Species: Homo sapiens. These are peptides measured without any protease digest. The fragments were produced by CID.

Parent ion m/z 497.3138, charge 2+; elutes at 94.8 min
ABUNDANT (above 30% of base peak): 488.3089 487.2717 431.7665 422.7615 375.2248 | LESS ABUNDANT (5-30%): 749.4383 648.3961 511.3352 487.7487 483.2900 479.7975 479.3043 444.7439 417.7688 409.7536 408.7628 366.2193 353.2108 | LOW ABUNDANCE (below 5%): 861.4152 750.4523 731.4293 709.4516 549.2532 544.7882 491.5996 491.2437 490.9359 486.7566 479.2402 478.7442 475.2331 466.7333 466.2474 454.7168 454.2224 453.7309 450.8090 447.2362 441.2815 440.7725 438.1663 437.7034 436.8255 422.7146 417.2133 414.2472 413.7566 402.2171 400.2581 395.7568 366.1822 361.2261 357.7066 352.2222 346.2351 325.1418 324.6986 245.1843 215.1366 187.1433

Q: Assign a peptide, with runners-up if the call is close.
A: QRILHTLL (confidence 99%)

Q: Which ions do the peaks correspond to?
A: TL-28 internal = 187.1433; TL internal = 215.1366; y_2 = 245.1843; b_5^2 = 324.6986; y_3 = 346.2351; b_6-18^2 = 366.2193; b_6^2 = 375.2248; b_7-18^2 = 422.7615; b_7^2 = 431.7665; y_4 = 483.2900; precursor-18^2 = 488.3089; b_4 = 511.3352; b_5 = 648.3961; y_6 = 709.4516; b_6-18 = 731.4293; b_6 = 749.4383

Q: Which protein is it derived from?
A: Nuclear pore complex protein Nup93 (NUP93, Q8N1F7), residues 142 to 149.

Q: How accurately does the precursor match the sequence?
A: We calculate m/z 497.3138, so the error is -0.1 ppm.